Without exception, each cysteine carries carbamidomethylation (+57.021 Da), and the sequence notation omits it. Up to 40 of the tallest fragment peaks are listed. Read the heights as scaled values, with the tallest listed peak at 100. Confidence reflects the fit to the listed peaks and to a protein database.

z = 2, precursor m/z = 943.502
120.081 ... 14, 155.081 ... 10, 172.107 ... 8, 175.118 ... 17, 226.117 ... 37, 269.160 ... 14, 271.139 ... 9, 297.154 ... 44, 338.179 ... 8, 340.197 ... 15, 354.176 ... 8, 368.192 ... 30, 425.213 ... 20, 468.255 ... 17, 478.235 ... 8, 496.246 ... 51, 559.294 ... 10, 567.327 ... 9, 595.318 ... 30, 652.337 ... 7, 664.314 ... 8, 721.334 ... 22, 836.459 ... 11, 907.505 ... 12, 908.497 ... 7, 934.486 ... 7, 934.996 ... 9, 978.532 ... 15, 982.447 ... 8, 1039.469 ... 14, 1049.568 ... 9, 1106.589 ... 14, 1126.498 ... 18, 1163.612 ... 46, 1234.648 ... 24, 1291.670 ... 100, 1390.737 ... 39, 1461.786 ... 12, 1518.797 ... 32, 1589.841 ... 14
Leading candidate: PGAAAGAVGAGGAAAASGLAVYR
Confidence in the match: 0.99
Modifications: none | Chemical formula: C81H132N26O26 | Observed mass: 1884.989 Da
Explained peaks: 175.118 (y1 +R) | 338.179 (y2 +Y) | 836.459 (y8) | 978.532 (y10 +AA) | 1049.568 (y11 +A) | 1106.589 (y12 +G) | 1163.612 (y13 +G) | 1234.648 (y14 +A) | 1291.670 (y15 +G) | 1390.737 (y16 +V) | 1461.786 (y17 +A) | 1518.797 (y18 +G) | 1589.841 (y19 +A) | 155.081 (b2 +PG) | 226.117 (b3 +A) | 297.154 (b4 +A) | 368.192 (b5 +A) | 425.213 (b6 +G) | 496.246 (b7 +A) | 595.318 (b8 +V) | 652.337 (b9 +G) | 478.235 (b7-H2O) | 269.160 (a4) | 340.197 (a5) | 468.255 (a7) | 567.327 (a8) | 934.486 (p-H2O²⁺) | 271.139 (int GAAA) | 934.996 (p-H2O²⁺+i)

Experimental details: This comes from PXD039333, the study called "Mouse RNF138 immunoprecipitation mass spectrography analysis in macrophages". The study asks how the E3 ubiquitin ligase RNF138 negatively regulates the inflammatory innate response in macrophages, looking for its interaction partners such as SMARCC1. RNF138 co-immunoprecipitates from mouse RAW264.7 macrophage cells were analysed in three replicates by mass spectrometry. Sample conditions: organism: Mus musculus; strain: RAW264.7; material: macrophage cells; extract: co-immunoprecipitate, in-gel tryptic digest. Cleaved with trypsin. Acquisition details: instrument Q Exactive HF, fragmentation HCD.